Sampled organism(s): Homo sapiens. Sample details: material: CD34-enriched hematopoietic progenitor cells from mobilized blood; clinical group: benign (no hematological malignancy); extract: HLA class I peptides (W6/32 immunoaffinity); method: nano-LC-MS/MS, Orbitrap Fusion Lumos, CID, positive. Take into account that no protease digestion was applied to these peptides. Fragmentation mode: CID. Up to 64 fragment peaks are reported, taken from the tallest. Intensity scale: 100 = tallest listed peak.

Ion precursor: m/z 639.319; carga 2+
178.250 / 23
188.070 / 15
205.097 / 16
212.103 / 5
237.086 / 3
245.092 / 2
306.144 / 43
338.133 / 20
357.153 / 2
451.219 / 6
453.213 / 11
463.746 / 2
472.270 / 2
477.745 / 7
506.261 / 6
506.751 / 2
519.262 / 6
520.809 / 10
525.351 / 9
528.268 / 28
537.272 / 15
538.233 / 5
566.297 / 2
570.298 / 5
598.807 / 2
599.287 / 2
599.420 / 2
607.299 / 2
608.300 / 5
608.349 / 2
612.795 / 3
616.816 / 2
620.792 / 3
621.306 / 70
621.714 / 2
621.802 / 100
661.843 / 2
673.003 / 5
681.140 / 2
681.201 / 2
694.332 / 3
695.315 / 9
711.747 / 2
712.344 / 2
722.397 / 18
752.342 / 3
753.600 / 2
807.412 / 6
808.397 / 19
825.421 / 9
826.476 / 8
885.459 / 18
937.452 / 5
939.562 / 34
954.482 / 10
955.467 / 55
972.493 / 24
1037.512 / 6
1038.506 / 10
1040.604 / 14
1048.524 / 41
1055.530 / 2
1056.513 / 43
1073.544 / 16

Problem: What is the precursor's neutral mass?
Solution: Take the m/z, subtract 1.00728, multiply what remains by 2, and you get 1276.623 Da.

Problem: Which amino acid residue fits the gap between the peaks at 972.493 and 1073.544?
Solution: A gap of 101.051 fits threonine (T), residue mass 101.048.

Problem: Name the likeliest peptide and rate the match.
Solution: QTYYRIFTW
Est. probability: 99%
Other possibilities: none

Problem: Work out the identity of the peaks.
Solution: b7-17 at 955.467 | y2 at 306.144 | b8-17 at 1056.513 | y7 at 1048.524 | b8-18^2 at 528.268 | b7 at 972.493 | b6-17 at 808.397 | y6 at 885.459 | y5 at 722.397 | b8 at 1073.544 | y1 at 205.097 | b8^2 at 537.272 | y3 at 453.213 | b7-18 at 954.482 | b6 at 825.421 | b5-17 at 695.315 | b7-18^2 at 477.745 | b6-18 at 807.412 | b2-18 at 212.103 | b4-18 at 538.233 | b5-18 at 694.332 | y4 at 566.297 | b5 at 712.344 | b8-18 at 1055.530

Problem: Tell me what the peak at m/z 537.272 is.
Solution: Ion: b8^2. m/z: 537.272. Corresponds to the first 8 residues (QTYYRIFT), charge 2+.

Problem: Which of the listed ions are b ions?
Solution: b5, b6, b7 and b8.

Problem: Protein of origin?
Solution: General transcription factor 3C polypeptide 1 (GTF3C1, Q12789), residues 1505 to 1513.